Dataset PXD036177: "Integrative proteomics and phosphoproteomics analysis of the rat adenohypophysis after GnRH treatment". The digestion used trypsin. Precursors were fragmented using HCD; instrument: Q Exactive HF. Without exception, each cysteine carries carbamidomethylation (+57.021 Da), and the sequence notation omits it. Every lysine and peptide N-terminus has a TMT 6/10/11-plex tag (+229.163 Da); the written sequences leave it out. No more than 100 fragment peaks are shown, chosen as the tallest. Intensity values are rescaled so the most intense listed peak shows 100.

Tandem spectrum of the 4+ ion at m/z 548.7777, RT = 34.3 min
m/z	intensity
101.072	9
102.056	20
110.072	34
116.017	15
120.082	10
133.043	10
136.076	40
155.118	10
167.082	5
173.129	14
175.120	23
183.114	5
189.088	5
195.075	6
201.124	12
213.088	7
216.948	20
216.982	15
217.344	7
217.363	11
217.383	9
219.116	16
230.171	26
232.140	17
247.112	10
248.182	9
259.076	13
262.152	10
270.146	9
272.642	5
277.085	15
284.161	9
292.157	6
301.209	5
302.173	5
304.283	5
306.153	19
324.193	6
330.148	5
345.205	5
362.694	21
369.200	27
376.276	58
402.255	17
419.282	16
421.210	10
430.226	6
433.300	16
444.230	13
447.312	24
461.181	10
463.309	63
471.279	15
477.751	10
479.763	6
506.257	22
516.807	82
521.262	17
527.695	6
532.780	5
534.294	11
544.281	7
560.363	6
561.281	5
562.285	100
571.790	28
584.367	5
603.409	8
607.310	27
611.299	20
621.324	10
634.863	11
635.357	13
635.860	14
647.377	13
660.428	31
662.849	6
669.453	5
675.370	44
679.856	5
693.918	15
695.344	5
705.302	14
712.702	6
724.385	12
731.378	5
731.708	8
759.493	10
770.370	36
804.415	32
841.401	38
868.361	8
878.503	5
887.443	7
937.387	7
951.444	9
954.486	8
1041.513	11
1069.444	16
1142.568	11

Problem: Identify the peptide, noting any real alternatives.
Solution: ATCIEM(ox)VTSLAYTHHGR (firm)

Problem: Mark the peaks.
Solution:
562.285  b3
675.370  b4
136.076  Imm-Y
841.401  y7
770.370  y6
110.072  Imm-H
804.415  b5
571.790  y10 2+
369.200  y3
607.310  y5
230.171  tag ion
175.120  y1
506.257  y4
102.056  Imm-E
521.262  y9 2+
402.255  b2
232.140  y2
647.377  a4
534.294  a3
1142.568  y10
1041.513  y9
477.751  y8 2+
133.043  Imm-C(cam)
621.324  y11 2+
421.210  y7 2+
951.444  b6
284.161  int TSL-H2O
954.486  y8
544.281  y14 3+
532.780  precursor-CH4SO 4+
301.209  b1
302.173  int TSL
Probably co-isolated: DEHLYVGGLGK/3 at m/z 549.32, with y1 376.276, y2 433.300, b3 611.299, y5 660.428, b4 724.385, y6 759.493, b5 887.443